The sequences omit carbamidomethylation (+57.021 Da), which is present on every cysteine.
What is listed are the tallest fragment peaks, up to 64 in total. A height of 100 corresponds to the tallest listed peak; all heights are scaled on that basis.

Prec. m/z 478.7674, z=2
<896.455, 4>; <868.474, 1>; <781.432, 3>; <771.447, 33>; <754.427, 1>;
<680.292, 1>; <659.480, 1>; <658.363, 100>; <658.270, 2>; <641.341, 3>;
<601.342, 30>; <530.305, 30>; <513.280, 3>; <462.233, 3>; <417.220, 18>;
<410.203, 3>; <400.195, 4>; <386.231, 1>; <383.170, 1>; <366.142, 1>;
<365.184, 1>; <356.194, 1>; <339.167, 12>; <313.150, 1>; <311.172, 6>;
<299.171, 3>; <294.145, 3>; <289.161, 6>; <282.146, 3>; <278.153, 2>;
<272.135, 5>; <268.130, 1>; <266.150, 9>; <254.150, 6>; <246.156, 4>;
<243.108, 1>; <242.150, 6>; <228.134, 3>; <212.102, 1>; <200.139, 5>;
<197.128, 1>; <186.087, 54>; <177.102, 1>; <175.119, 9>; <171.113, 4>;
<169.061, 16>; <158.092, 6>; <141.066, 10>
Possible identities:
- ANLGALQNR | 99%
Explained intensity: 85%
Backbone bonds with an ion: 7 of 8
Peak identities: a2 = 158.092, b2-NH3 = 169.061, internal-LG = 171.113, y1 = 175.119, b2 = 186.087, internal-NL-CO = 200.139, internal-NL = 228.134, internal-LQ = 242.150, internal-QN = 243.108, y2-NH3 = 272.135, b3-NH3 = 282.146, y2 = 289.161, b3 = 299.171, b4-NH3 = 339.167, b4 = 356.194, y7(2+) = 386.231, y3-NH3 = 400.195, b5-NH3 = 410.203, y3 = 417.220, y4-NH3 = 513.280, y4 = 530.305, y5 = 601.342, y6-NH3 = 641.341, y6 = 658.363, y7-NH3 = 754.427, y7 = 771.447

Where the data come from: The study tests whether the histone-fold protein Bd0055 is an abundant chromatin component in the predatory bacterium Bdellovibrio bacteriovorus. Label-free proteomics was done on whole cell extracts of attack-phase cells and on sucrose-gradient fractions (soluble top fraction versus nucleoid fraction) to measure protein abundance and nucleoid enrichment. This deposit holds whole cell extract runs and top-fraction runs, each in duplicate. Recorded for this sample: organism: Bdellovibrio bacteriovorus; material: cells; extract: whole cell extract; method: Q Exactive, HCD, 120 min gradient. Digested with trypsin. The method of fragmentation was HCD.